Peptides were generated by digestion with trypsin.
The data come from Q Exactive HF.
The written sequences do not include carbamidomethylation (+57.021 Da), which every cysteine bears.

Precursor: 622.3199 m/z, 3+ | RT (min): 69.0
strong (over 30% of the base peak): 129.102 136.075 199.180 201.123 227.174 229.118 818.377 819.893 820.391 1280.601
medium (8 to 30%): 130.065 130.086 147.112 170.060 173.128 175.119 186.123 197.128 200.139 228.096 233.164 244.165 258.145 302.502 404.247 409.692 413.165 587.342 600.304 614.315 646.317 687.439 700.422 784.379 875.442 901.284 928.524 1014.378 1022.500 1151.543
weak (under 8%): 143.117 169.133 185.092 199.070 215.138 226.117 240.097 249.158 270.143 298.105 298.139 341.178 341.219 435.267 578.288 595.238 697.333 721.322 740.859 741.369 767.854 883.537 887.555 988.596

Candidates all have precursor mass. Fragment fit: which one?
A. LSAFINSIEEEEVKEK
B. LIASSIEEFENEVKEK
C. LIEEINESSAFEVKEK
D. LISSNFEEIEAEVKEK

Answer: B (LIASSIEEFENEVKEK). Matches among the b and y ions: 3 for A, 11 for B, 4 for C and 4 for D.

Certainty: 0.90
Labelled peaks: 199.180 is a2; 129.102 is y1-H2O; 820.391 is y14^2+ 13C; 819.893 is y14^2+; 227.174 is b2; 1280.601 is y10; 147.112 is y1; 1022.500 is y8; 130.086 is y1-NH3; 1151.543 is y9; 258.145 is y2-H2O; 404.247 is y3; 875.442 is y7; 784.379 is y13^2+; 740.859 is y12^2+; 697.333 is y11^2+